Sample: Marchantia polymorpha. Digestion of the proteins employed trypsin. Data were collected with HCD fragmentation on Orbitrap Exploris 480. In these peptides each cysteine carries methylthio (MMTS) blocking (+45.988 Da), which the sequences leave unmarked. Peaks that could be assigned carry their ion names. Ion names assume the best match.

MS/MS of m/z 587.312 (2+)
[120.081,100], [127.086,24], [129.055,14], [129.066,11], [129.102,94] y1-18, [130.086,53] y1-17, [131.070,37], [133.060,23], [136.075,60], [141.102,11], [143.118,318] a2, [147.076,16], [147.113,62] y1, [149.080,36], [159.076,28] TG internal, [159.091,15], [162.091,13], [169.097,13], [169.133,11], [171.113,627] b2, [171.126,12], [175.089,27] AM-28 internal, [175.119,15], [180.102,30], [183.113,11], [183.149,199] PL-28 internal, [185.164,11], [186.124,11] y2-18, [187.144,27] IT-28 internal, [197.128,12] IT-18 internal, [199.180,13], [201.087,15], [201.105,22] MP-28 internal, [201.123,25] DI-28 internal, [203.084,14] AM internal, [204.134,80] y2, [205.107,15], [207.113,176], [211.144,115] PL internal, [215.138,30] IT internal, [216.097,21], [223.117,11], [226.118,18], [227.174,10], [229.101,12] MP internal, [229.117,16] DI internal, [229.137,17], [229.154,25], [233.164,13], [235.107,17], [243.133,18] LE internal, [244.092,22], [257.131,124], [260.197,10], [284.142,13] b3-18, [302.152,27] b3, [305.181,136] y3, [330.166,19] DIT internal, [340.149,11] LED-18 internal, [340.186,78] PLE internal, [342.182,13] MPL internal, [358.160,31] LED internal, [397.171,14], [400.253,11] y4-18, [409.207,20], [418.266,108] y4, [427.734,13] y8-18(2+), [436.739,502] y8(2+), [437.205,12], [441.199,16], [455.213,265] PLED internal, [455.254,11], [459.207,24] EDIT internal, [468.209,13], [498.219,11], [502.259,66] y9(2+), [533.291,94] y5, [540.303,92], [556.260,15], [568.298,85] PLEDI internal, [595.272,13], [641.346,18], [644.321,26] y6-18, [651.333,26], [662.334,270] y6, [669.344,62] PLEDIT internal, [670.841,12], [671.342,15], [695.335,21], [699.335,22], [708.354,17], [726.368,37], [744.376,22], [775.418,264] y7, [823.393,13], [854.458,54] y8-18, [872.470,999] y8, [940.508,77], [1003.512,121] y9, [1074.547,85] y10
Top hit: VAMPLEDITGK
Confidence in the match: 99%
Also possible: -
Mods: none
Chemical formula: C51H88N12O17S
Share of listed intensity explained: 78%
Cleavages seen: 10 of 10
Neutral mass: 1172.609 Da
Stretches of unproven order: none